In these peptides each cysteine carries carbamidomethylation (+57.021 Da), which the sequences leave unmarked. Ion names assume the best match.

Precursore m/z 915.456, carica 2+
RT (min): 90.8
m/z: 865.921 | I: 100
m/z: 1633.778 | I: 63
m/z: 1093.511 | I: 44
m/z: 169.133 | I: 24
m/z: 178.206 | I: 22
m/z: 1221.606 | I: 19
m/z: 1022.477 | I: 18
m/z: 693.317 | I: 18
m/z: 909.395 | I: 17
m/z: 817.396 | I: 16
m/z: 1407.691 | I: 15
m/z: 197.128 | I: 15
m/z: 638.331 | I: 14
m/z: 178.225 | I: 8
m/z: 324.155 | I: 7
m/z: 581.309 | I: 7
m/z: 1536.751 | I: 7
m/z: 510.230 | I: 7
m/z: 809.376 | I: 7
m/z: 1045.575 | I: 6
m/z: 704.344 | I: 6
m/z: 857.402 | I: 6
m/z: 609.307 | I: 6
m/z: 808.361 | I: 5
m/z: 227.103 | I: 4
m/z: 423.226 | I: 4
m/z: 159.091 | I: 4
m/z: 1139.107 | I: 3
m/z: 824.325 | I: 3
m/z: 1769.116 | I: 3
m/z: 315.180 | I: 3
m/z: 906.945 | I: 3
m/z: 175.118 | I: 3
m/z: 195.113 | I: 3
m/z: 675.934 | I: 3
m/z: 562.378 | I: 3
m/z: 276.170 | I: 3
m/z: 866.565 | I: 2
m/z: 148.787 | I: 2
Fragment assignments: y1 = 175.12, y5 = 693.32, y7 = 909.40, y8 = 1022.48, y9 = 1093.51, y10 = 1221.61, y11 = 1407.69, y11^2 = 704.34, y12 = 1536.75, y13 = 1633.78, y13^2 = 817.40, y14^2 = 865.92, b2 = 197.13, b4 = 423.23, b5 = 609.31, y14-NH3^2 = 857.40, b3-H2O = 276.17, a2 = 169.13, a5 = 581.31, precursor-NH3^2 = 906.95, int(PP) = 195.11, int(PE) = 227.10, int(WK) = 315.18, int(PPE) = 324.16, int(PPEWK) = 638.33, imm W = 159.09
Possible peptides:
#1 VPPEWKALTDMQQMR, almost certain, 99%
Modifications: none; Elemental formula: C80H128N22O23S2; Explained intensity: 85%; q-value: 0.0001

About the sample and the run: The sample was prepared from Macaca mulatta. Experimental condition: material: depleted plasma; health: cortical injury of primary motor cortex; time: 14 days after injury (before second infusion). The protease used was trypsin. Setup: Orbitrap Fusion Lumos, HCD.